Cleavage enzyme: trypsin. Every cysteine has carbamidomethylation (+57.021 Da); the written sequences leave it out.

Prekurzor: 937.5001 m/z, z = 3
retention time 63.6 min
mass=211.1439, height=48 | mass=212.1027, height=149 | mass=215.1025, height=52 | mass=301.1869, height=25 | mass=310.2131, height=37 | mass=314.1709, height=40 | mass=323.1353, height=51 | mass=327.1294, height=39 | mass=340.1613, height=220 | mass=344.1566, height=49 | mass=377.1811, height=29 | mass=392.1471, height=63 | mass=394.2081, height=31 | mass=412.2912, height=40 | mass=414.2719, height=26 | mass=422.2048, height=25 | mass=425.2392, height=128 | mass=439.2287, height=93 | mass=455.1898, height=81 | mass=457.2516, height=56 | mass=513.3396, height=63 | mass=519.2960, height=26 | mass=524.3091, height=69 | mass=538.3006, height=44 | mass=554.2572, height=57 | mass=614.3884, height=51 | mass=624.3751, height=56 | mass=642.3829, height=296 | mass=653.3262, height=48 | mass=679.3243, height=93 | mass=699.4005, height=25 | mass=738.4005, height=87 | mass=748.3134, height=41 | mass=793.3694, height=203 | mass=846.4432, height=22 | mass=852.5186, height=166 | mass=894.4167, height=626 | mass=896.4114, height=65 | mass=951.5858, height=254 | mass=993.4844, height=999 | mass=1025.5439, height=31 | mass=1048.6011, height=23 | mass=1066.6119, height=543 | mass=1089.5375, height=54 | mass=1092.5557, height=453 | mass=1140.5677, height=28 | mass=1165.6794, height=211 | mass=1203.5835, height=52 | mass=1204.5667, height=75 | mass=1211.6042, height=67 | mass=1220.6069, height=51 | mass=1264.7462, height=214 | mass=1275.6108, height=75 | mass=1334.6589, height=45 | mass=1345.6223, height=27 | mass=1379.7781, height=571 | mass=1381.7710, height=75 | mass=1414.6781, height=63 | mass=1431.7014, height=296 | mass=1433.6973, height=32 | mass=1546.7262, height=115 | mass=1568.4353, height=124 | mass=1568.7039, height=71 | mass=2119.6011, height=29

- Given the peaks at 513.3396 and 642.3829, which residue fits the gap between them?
  Difference 129.0433, in line with glutamate (E) (residue mass 129.0426).

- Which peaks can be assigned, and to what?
  519.2960	y4
679.3243	y5 +C
793.3694	y6 +N
894.4167	y7 +T
993.4844	y8 +V
1092.5557	y9 +V
1220.6069	y10 +Q
1334.6589	y11 +N
1431.7014	y12 +P
1546.7262	y13 +D
412.2912	b4
513.3396	b5 +T
642.3829	b6 +E
852.5186	b8 +PL
951.5858	b9 +V
1066.6119	b10 +D
1165.6794	b11 +V
1264.7462	b12 +V
1379.7781	b13 +D
1203.5835	y10-NH3
1414.6781	y12-NH3
1140.5677	y20-H2O²⁺
211.1439	b2-NH3
624.3751	b6-H2O
1048.6011	b10-H2O
614.3884	a6
212.1027	PN internal
215.1025	VD internal
310.2131	PLV internal
314.1709	VDV internal
327.1294	DPN internal
340.1613	PNQ internal
425.2392	PLVD internal
439.2287	PNQV internal
455.1898	DPNQ internal
524.3091	PLVDV internal
538.3006	PNQVV internal

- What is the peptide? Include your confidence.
  KVALTEPLVDVVDPNQVVTNCCLVK - 0.99

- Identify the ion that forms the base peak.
  Ion: y8. m/z: 993.4844. Corresponds to the last 8 residues (VTNCCLVK), charge 1+.

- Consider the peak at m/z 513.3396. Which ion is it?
  The peak at m/z 513.3396 comes from b5, that is, the first 5 residues (KVALT), charge 1+.